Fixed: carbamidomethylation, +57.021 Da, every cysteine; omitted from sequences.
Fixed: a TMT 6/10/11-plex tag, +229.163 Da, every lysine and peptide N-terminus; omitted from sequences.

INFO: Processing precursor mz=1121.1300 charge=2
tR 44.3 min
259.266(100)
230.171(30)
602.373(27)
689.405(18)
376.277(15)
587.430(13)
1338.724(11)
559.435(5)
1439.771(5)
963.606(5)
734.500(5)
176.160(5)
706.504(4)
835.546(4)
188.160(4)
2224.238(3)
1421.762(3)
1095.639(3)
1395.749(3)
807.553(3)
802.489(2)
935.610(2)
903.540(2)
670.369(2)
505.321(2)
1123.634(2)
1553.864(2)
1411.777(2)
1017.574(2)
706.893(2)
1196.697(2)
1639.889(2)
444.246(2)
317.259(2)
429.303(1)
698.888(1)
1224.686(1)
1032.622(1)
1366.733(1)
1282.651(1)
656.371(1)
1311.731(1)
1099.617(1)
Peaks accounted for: y(1) at 376.277; y(2) at 505.321; y(3) at 602.373; y(4) at 689.405; y(5) at 802.489; y(6) at 903.540; y(7) at 1017.574; b(1) at 587.430; b(2) at 734.500; b(3) at 835.546; b(4) at 963.606; b(5) at 1123.634; b(6) at 1224.686; b(7) at 1338.724; b(8) at 1439.771; b(10) at 1639.889; b(8)-H2O at 1421.762; a(1) at 559.435; a(2) at 706.504; a(3) at 807.553; a(4) at 935.610; a(5) at 1095.639; a(6) at 1196.697; a(8) at 1411.777; whole tag at 230.171
Candidate: KFTQCTNTISPEK (prob. 0.99)
Modified residues: only the fixed ones; Elemental formula: C90[13C]12H168N21[15N]3O29S; Monoisotopic mass: 2240.2443 Da; Precursor mass error: +0.5 ppm; Bond coverage: 12 of 12; Protein match: Spore coat protein E (cotE, P14016); Residues: 18-30; Organism: Bacillus subtilis; Order taken from the database: none

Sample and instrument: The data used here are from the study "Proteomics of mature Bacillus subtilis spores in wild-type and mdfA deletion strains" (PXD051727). Biological source: Bacillus subtilis PY79. Sample details: strain: PY79; material: mature spores; extract: high pH reversed-phase peptide fraction; fraction: 6. Peptides were generated by digestion with trypsin. Measured on Orbitrap Fusion.